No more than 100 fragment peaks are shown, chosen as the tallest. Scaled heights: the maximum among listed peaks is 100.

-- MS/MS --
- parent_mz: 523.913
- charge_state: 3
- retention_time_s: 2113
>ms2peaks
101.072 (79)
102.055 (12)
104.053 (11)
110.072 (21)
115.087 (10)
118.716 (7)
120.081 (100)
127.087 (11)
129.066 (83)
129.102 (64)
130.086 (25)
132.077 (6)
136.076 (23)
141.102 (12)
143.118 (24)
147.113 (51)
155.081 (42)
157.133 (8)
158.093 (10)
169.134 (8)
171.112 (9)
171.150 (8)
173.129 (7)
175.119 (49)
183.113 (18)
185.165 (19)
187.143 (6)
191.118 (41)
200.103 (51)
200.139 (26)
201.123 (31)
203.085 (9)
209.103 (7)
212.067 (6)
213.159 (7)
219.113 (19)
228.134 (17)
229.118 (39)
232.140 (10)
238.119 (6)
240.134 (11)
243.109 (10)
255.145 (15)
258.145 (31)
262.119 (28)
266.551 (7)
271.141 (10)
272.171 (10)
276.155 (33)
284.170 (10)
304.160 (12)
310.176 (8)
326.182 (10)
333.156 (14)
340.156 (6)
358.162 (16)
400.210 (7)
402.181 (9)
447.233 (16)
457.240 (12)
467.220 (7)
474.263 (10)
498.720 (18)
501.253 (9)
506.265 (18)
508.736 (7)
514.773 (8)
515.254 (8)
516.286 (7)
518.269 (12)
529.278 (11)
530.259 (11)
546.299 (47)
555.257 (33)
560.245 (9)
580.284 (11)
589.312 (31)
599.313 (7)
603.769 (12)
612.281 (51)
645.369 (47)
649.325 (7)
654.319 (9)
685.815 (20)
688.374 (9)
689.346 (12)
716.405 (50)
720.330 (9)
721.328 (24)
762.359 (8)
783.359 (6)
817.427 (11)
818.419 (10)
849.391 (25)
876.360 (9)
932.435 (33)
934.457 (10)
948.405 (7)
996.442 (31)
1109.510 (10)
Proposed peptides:
* GAAFNLM(ox)SNEKDEK | 99%
Elemental formula: C65H104N18O25S
Share of listed intensity explained: 43%
Bond coverage: 9 of 13
Source protein: RNA helicase (AXG93_1923s1700, A0A176VDJ7)
Position in protein: 501-514
Neutral mass: 1568.717 Da
Assignments:
101.072,a2
102.055,E immonium
104.053,M immonium
120.081,F immonium
129.066,b2
129.102,y1-H2O
130.086,y1-NH3
147.113,y1
200.103,b3
258.145,y2-H2O
276.155,y2
333.156,internal-AFN
498.720,y8++
555.257,y9++
580.284,y10-CH4SO++
603.769,y10-NH3++
612.281,y10++
685.815,y11++
721.328,b7
762.359,y6
849.391,y7
932.435,y8-CH4SO
996.442,y8
1109.510,y9
Probable second peptide in the scan: AGAMAVVTNGR/2 at m/z 523.77, with y1 175.119, y2 232.140, b5 402.181, y4 447.233, y5 546.299, y6 645.369, y7 716.405

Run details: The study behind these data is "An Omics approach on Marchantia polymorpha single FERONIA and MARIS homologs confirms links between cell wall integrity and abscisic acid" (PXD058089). Taxonomy: Marchantia polymorpha. Peptides were generated by digestion with trypsin. Instrument: Q Exactive Plus; fragmentation: HCD.